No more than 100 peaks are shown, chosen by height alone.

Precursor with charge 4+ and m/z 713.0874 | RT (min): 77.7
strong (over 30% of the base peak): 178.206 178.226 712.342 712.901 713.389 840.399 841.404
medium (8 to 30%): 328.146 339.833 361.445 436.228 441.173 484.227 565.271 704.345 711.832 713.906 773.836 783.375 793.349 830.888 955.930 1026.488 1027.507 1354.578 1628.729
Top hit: GDHSHLFDSK[GG]DPPIYSVGAFENFR
Confidence: probable, 90%
Lower-ranked matches: none found
Modified residues: a diglycine remnant of ubiquitin on K10
Formula: C128H181N35O40
Error: -0.0 ppm
Explained intensity: 35%
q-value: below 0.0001
From protein: RNA-binding protein 12B (RBM12B, Q8IXT5)
Protein's organism: Homo sapiens
Order not fixed by the main ion series: G1-I14, A19-F20, N22-R24
Fragment annotation: 436.228 y3, 565.271 y4, 783.375 y6, 840.399 y7, 1026.488 y9, 830.888 b14++, 955.930 b16++, 841.404 y7 isotope

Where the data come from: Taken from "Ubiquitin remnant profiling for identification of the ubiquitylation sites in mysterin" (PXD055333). Organism(s): Homo sapiens. The sample: strain: HEK293T; material: cells; genotype: mysterin RING finger and RZ finger mutant (H4014N/H4509A) overexpression; extract: K-ε-GG ubiquitin remnant peptide enrichment. The digestion used trypsin. Instrument: Orbitrap Fusion Lumos (fragmentation by HCD).